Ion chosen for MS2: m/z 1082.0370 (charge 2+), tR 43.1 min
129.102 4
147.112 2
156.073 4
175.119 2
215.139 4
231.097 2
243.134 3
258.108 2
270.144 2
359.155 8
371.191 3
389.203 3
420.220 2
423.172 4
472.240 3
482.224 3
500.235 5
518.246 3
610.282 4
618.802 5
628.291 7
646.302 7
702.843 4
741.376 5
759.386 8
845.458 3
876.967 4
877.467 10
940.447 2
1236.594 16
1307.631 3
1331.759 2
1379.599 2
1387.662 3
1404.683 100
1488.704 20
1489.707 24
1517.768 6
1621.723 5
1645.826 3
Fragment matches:
| m/z | ion |
|---|---|
| 1404.683 | y14 |
| 1236.594 | y12 |
| 359.155 | TEQ internal |
| 759.386 | b7 |
| 646.302 | b6 |
| 628.291 | b6-18 |
| 1517.768 | y15 |
| 500.235 | b5-18 |
| 618.802 | y12^2+ |
| 741.376 | b7-18 |
| 702.843 | y14^2+ |
| 610.282 | y12-17^2+ |
| 215.139 | IT internal |
| 1387.662 | y14-17 |
| 371.191 | b4-18 |
| 1307.631 | y13 |
| 472.240 | ITEQ internal |
| 389.203 | b4 |
| 1645.826 | y16 |
| 518.246 | b5 |
| 175.119 | y1 |
| 270.144 | b3-18 |
| 940.447 | y9 |
| 231.097 | TE internal |
| 420.220 | y4 |
| 258.108 | EQ internal |
Proposed sequence: SSITEQIPAPAQNTFSASSAR
Match probability: 90%
Mods: none
Formula: C91H147N27O34
Calculated monoisotopic mass: 2162.0604 Da
Mass error: -0.4 ppm
Share of listed intensity explained: 70%
Cleavages seen: 9 of 20
Protein match: Protein phosphatase 1 regulatory subunit 12B (PPP1R12B, O60237)
Residues: 397-417
Protein's organism: Homo sapiens

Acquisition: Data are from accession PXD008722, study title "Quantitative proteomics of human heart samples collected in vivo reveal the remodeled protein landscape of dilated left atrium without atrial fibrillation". Taxonomy: Homo sapiens. The sample: material: right atrium biopsy; clinical group: mitral valve regurgitation; fraction: 4. Enzyme used for proteolysis: trypsin. Instrument: Q Exactive; fragmentation: HCD.